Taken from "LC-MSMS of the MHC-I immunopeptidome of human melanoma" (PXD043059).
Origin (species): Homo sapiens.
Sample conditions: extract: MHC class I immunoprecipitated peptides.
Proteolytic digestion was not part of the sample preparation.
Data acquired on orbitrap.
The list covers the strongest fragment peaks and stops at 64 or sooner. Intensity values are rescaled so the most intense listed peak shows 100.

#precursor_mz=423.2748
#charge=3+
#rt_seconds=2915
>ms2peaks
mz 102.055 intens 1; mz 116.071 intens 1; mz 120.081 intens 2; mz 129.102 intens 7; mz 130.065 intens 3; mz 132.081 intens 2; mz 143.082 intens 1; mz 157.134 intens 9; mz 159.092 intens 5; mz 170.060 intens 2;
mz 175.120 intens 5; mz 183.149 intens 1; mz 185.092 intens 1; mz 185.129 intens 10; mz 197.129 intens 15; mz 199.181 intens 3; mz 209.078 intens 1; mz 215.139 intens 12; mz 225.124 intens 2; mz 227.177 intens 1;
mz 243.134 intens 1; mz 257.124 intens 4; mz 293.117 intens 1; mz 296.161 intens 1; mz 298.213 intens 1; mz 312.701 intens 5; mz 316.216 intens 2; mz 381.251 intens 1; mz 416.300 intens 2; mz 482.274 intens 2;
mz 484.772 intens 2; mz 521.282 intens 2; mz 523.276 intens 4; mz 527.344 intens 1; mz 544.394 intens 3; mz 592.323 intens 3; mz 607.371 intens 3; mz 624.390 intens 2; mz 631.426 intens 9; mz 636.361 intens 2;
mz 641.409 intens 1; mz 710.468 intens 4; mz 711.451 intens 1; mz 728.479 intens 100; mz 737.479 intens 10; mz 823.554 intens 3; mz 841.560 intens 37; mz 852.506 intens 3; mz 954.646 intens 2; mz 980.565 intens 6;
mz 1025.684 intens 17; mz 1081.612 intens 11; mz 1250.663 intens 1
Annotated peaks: 175.120 [y1 +R], 416.300 [y3 +KL], 544.394 [y4 +K], 631.426 [y5 +S], 316.216 [y5++], 728.479 [y6 +P], 841.560 [y7 +I], 954.646 [y8 +I], 1025.684 [y9 +A], 243.134 [b2 +EI], 710.468 [y6-H2O], 711.451 [y6-NH3], 823.554 [y7-H2O], 225.124 [b2-H2O], 296.161 [b3-H2O], 102.055 [a1], 215.139 [a2], 157.134 [internal-IA-CO], 185.092 [internal-PS], 185.129 [internal-IA], 199.181 [internal-II-CO], 227.177 [internal-II], 298.213 [internal-IAI]
Ranked matches: {"EIAIIPSKKLR": 0.99}
Formula: C58H106N16O15 | Calculated monoisotopic mass: 1266.8024 Da | Error: +0.2 ppm | Intensity explained: 68% | Protein's organism: Homo sapiens | Neutral mass: 1266.803 Da
Probably co-isolated: WTQDLPPVRR [z=3] - 527.344 [y4], 624.390 [y5], 737.479 [y6], 852.506 [y7], 980.565 [y8], 1081.612 [y9]